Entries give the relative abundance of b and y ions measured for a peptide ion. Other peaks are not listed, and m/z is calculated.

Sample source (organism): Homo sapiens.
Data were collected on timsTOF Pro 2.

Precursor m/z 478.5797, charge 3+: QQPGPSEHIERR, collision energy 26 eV
• 257.124 — 234 = b(2)+,
• 331.220 — 65 = y(2)+,
• 355.706 — 154 = y(5)++,
• 460.263 — 97 = y(3)+,
• 463.744 — 231 = y(7)++,
• 512.270 — 387 = y(8)++,
• 540.781 — 355 = y(9)++,
• 573.347 — 162 = y(4)+,
• 589.307 — 999 = y(10)++,
• 710.406 — 184 = y(5)+,
• 724.326 — 78 = b(7)+,
• 839.448 — 169 = y(6)+,
• 926.480 — 22 = y(7)+,
• 1023.533 — 48 = y(8)+,
• 1080.554 — 19 = y(9)+

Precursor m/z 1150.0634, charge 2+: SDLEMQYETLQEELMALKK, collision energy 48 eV
• 316.150 — 301 = b(3)+,
• 459.329 — 601 = y(4)+,
• 703.453 — 679 = y(6)+,
• 704.292 — 388 = b(6)+,
• 832.496 — 999 = y(7)+,
• 961.539 — 912 = y(8)+,
• 1595.835 — 495 = y(13)+

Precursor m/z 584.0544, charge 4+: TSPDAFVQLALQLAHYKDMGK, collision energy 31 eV
• 335.175 — 90 = y(3)+,
• 401.167 — 450 = b(4)+,
• 450.202 — 432 = y(4)+,
• 472.204 — 873 = b(5)+,
• 578.297 — 162 = y(5)+,
• 595.803 — 999 = y(10)++,
• 619.272 — 783 = b(6)+,
• 652.345 — 774 = y(11)++,
• 687.864 — 495 = y(12)++,
• 741.360 — 207 = y(6)+,
• 744.406 — 396 = y(13)++,
• 808.435 — 657 = y(14)++,
• 846.399 — 504 = b(8)+,
• 878.419 — 180 = y(7)+,
• 931.503 — 387 = y(16)++,
• 949.456 — 504 = y(8)+,
• 1024.535 — 315 = y(18)++,
• 1030.520 — 324 = b(10)+,
• 1062.540 — 783 = y(9)+,
• 1303.683 — 252 = y(11)+

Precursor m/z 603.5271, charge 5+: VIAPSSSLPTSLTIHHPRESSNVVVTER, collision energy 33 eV
• 302.177 — 621 = y(5)++,
• 405.209 — 243 = y(3)+,
• 504.278 — 439 = y(4)+,
• 555.314 — 999 = b(6)+,
• 603.346 — 466 = y(5)+,
• 638.336 — 486 = y(11)++,
• 642.346 — 358 = b(7)+,
• 686.863 — 965 = y(12)++,
• 702.414 — 513 = y(6)+,
• 755.392 — 506 = y(13)++,
• 755.430 — 162 = b(8)+,
• 816.457 — 169 = y(7)+,
• 823.922 — 432 = y(14)++,
• 880.464 — 351 = y(15)++,
• 903.489 — 223 = y(8)+,
• 930.987 — 580 = y(16)++,
• 987.529 — 655 = y(17)++,
• 990.521 — 351 = y(9)+,
• 1031.045 — 648 = y(18)++,
• 1081.569 — 324 = y(19)++,
• 1130.096 — 419 = y(20)++,
• 1355.730 — 425 = b(26)++

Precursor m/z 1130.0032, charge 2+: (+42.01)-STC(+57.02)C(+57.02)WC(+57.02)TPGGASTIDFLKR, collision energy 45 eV
• 391.128 — 797 = b(3)+,
• 416.298 — 777 = y(3)+,
• 551.159 — 656 = b(4)+,
• 563.366 — 999 = y(4)+,
• 678.393 — 979 = y(5)+,
• 979.557 — 414 = y(8)+,
• 1107.616 — 434 = y(10)+,
• 1261.690 — 585 = y(12)+

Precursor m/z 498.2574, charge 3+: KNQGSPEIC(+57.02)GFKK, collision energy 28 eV
• 275.208 — 270 = y(2)+,
• 306.659 — 126 = b(6)++,
• 320.168 — 141 = y(5)++,
• 371.204 — 89 = b(3)+,
• 376.710 — 77 = y(6)++,
• 422.276 — 218 = y(3)+,
• 428.225 — 158 = b(4)+,
• 441.231 — 84 = y(7)++,
• 479.298 — 373 = y(4)+,
• 489.758 — 155 = y(8)++,
• 515.257 — 931 = b(5)+,
• 612.310 — 115 = b(6)+,
• 639.328 — 999 = y(5)+,
• 741.353 — 737 = b(7)+,
• 752.412 — 349 = y(6)+,
• 854.437 — 150 = b(8)+,
• 881.455 — 149 = y(7)+,
• 978.508 — 95 = y(8)+,
• 1065.540 — 60 = y(9)+,
• 1071.489 — 103 = b(10)+,
• 1122.561 — 70 = y(10)+

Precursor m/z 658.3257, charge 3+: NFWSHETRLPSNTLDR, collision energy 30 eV
• 262.119 — 345 = b(2)+,
• 401.706 — 601 = y(7)++,
• 403.230 — 314 = y(3)+,
• 448.198 — 243 = b(3)+,
• 504.278 — 433 = y(4)+,
• 529.744 — 416 = b(8)++,
• 535.230 — 385 = b(4)+,
• 536.299 — 230 = y(9)++,
• 586.286 — 601 = b(9)++,
• 586.823 — 287 = y(10)++,
• 618.321 — 261 = y(5)+,
• 651.344 — 615 = y(11)++,
• 705.353 — 261 = y(6)+,
• 719.873 — 654 = y(12)++,
• 735.350 — 80 = b(12)++,
• 763.390 — 999 = y(13)++,
• 801.331 — 115 = b(6)+,
• 802.405 — 270 = y(7)+,
• 856.429 — 610 = y(14)++,
• 899.929 — 234 = b(15)++,
• 915.489 — 195 = y(8)+,
• 929.963 — 659 = y(15)++

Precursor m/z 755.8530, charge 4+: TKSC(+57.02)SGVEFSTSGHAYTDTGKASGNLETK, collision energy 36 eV
• 425.192 — 722 = b(8)++,
• 477.213 — 386 = b(4)+,
• 553.296 — 781 = y(11)++,
• 564.245 — 353 = b(5)+,
• 610.810 — 84 = y(12)++,
• 621.266 — 411 = b(6)+,
• 661.333 — 462 = y(13)++,
• 661.352 — 160 = y(6)+,
• 720.334 — 579 = b(7)+,
• 733.322 — 932 = b(14)++,
• 742.865 — 764 = y(14)++,
• 748.384 — 411 = y(7)+,
• 819.421 — 646 = y(8)+,
• 846.913 — 84 = y(16)++,
• 849.377 — 168 = b(8)+,
• 850.373 — 856 = b(16)++,
• 875.424 — 999 = y(17)++,
• 918.940 — 504 = y(18)++,
• 947.516 — 730 = y(9)+,
• 958.410 — 697 = b(18)++,
• 969.464 — 613 = y(19)++,
• 996.445 — 185 = b(9)+,
• 1012.980 — 688 = y(20)++,
• 1105.585 — 353 = y(11)+,
• 1151.035 — 453 = y(22)++,
• 1272.596 — 462 = y(25)++,
• 1321.659 — 437 = y(13)+,
• 1328.579 — 176 = b(13)+